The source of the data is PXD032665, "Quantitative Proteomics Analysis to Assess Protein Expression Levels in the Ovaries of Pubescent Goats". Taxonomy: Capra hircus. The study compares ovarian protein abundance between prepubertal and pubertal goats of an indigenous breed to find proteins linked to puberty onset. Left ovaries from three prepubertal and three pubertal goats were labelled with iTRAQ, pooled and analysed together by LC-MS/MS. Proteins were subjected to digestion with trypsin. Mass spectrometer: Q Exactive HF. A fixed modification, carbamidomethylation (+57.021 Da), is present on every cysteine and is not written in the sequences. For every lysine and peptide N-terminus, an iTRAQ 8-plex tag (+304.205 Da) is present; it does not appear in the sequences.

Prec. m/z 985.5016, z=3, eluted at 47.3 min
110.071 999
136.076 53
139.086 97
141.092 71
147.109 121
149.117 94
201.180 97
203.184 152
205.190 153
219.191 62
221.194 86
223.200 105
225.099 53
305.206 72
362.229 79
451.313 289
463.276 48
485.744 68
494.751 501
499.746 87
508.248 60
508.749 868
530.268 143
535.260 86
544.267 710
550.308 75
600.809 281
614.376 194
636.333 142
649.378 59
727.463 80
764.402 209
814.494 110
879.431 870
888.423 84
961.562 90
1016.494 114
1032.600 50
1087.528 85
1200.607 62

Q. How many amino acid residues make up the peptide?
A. 22 amino acid residues.

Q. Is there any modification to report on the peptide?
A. No modification to report.

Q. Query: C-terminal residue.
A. K = lysine.

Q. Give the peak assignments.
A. 451.313 is y1+ +K, 614.376 is y2+ +Y, 727.463 is y3+ +L, 814.494 is y4+ +S, 961.562 is y5+ +F, 1032.600 is y6+ +A, 362.229 is b1+ +G, 463.276 is b2+ +T, 550.308 is b3+ +S, 649.378 is b4+ +V, 764.402 is b5+ +D, 879.431 is b6+ +D, 1016.494 is b7+ +H, 508.749 is b7++, 1087.528 is b8+ +A, 544.267 is b8++, 1200.607 is b9+ +L, 600.809 is b9++, 636.333 is b10++ +A, 888.423 is b15++, 499.746 is b7-H2O++, 535.260 is b8-H2O++, 110.071 is immonium H, 136.076 is immonium Y

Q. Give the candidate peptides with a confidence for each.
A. GTSVDDHALASSNTDFAFSLYK (confidence 99%)

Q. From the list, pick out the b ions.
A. b1, b2, b3, b4, b5, b6, b7, b8, b9, b10 and b15.